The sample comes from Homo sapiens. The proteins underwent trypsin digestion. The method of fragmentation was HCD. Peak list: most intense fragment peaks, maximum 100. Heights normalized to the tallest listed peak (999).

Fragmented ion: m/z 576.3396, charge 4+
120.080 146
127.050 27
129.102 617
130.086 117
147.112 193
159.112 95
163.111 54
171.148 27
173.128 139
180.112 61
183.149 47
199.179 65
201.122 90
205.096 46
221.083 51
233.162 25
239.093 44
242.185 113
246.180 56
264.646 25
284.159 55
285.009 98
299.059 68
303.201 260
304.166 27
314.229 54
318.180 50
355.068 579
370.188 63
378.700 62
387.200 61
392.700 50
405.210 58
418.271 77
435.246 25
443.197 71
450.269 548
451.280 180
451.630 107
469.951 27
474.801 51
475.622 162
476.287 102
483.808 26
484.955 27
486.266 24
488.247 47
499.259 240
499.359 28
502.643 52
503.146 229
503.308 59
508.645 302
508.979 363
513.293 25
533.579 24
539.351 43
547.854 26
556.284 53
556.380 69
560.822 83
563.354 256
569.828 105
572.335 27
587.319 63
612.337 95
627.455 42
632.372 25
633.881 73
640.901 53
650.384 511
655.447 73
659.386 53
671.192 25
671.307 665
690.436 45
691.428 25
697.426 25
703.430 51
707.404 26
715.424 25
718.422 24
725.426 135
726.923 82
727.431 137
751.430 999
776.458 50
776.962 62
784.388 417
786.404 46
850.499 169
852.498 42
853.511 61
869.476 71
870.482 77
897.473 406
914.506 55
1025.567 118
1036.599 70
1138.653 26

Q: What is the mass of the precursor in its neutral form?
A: 2301.329 Da, found by subtracting 1.00728 from the m/z and multiplying the difference by 4.

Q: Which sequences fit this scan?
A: GDNRLDLLKLKSVVTSIFGVK (confidence 0.99)

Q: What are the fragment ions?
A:
mz,ion
120.080,imm. F
129.102,y1-H2O
130.086,y1-NH3
147.112,y1
173.128,internal VT-CO
201.122,internal VT
205.096,internal FG
242.185,internal LK
246.180,y2
303.201,y3
304.166,internal FGV
318.180,internal IFG
392.700,b7^2+
405.210,internal SIFG
443.197,b4
450.269,y4
484.955,b13^3+
499.259,internal DNRL
513.293,b9^2+
556.284,b5
560.822,b10-H2O^2+
563.354,y5
569.828,b10^2+
632.372,y6-H2O
633.881,b11^2+
650.384,y6
671.307,b6
703.430,y13^2+
718.422,b13-NH3^2+
726.923,b13^2+
727.431,b13^2+ M+1
751.430,y7
776.458,b14^2+
776.962,b14^2+ M+1
784.388,b7
850.499,y8
869.476,a8
870.482,a8 M+1
897.473,b8
1025.567,b9
1036.599,y10
1138.653,b10